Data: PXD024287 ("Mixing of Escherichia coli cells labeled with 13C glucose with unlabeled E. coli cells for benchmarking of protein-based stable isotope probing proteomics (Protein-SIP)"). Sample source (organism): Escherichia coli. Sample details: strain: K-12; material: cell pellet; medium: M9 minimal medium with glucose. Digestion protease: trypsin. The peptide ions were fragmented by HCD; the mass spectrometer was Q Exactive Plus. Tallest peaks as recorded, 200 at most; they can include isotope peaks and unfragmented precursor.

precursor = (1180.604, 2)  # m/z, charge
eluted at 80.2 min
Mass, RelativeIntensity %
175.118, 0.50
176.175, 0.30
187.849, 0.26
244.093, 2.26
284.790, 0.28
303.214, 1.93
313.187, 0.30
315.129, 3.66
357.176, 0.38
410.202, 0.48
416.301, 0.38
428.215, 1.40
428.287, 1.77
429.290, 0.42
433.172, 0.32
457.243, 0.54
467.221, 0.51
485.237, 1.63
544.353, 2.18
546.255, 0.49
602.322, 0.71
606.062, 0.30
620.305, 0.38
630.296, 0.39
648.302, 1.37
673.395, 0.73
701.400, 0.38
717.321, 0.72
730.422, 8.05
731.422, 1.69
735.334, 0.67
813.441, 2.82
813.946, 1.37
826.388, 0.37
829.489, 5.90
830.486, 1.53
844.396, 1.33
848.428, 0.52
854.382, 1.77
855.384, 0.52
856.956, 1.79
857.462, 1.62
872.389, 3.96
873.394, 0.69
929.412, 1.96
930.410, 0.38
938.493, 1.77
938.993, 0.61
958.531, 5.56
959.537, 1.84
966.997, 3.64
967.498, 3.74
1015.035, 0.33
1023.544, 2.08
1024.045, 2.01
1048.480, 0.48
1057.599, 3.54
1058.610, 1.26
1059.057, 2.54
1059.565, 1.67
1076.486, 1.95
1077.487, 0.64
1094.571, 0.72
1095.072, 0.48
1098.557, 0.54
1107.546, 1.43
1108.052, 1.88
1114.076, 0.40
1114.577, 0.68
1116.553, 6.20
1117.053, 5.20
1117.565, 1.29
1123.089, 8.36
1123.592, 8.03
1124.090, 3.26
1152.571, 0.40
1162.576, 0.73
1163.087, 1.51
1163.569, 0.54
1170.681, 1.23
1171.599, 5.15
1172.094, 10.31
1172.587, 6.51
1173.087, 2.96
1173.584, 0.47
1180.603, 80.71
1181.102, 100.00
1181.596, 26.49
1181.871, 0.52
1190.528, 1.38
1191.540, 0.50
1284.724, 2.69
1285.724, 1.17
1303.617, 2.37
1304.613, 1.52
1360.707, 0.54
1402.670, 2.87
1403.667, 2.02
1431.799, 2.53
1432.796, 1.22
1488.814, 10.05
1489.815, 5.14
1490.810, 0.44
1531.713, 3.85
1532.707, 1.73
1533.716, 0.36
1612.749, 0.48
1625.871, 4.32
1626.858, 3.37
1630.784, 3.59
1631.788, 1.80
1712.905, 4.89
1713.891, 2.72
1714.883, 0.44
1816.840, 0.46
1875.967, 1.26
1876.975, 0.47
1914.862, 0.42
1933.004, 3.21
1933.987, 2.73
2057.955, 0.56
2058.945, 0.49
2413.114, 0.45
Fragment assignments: 303.214 -> y2, 416.301 -> y3, 544.353 -> y4, 673.395 -> y5, 730.422 -> y6, 829.489 -> y7, 958.531 -> y8, 1057.599 -> y9, 1170.681 -> y10, 1284.724 -> y11, 1431.799 -> y12, 1488.814 -> y13, 1625.871 -> y14, 813.441 -> y14^2, 1712.905 -> y15, 856.956 -> y15^2, 1875.967 -> y16, 938.493 -> y16^2, 1933.004 -> y17, 966.997 -> y17^2, 1023.544 -> y18^2, 1059.057 -> y19^2, 1094.571 -> y20^2, 1123.089 -> y21^2, 244.093 -> b3, 315.129 -> b4, 428.215 -> b5, 485.237 -> b6, 648.302 -> b7, 735.334 -> b8, 872.389 -> b9, 929.412 -> b10, 1076.486 -> b11, 1190.528 -> b12, 1303.617 -> b13, 1402.670 -> b14, 1531.713 -> b15, 1630.784 -> b16, 844.396 -> b17^2, 1816.840 -> b18, 1107.546 -> b21^2, 1015.035 -> y18-17^2, 1114.076 -> y21-18^2, 1114.577 -> y21-17^2, 410.202 -> b5-18, 467.221 -> b6-18, 630.296 -> b7-18, 717.321 -> b8-18, 854.382 -> b9-18, 1098.557 -> b21-18^2, 457.243 -> a6, 620.305 -> a7, 1048.480 -> a11, 1171.599 -> precursor-18^2, 1172.094 -> precursor-17^2, 1180.603 -> precursor^2, 313.187 -> internal GAAL, 731.422 -> y6+i, 813.946 -> y14^2+i, 830.486 -> y7+i, 855.384 -> b9-18+i, 857.462 -> y15^2+i, 873.394 -> b9+i, 930.410 -> b10+i, 938.993 -> y16^2+i, 959.537 -> y8+i, 967.498 -> y17^2+i, 1024.045 -> y18^2+i, 1058.610 -> y9+i, 1059.565 -> y19^2+i, 1077.487 -> b11+i, 1095.072 -> y20^2+i, 1108.052 -> b21^2+i, 1123.592 -> y21^2+i, 1124.090 -> y21^2+2i, 1172.587 -> precursor-17^2+i, 1173.087 -> precursor-17^2+2i, 1173.584 -> precursor-17^2+3i, 1181.102 -> precursor^2+i, 1181.596 -> precursor^2+2i, 1191.540 -> b12+i, 1285.724 -> y11+i, 1304.613 -> b13+i, 1403.667 -> b14+i, 1432.796 -> y12+i, 1489.815 -> y13+i, 1490.810 -> y13+2i, 1532.707 -> b15+i, 1533.716 -> b15+2i, 1631.788 -> b16+i, 1876.975 -> y16+i
Possible peptides: {"DGAALGYSHGFNIVEVGEQIRK": "99%"}
Modifications: none
Monoisotopic mass: 2359.1921 Da
Cleavages seen: 21 of 21
Taxon: Escherichia coli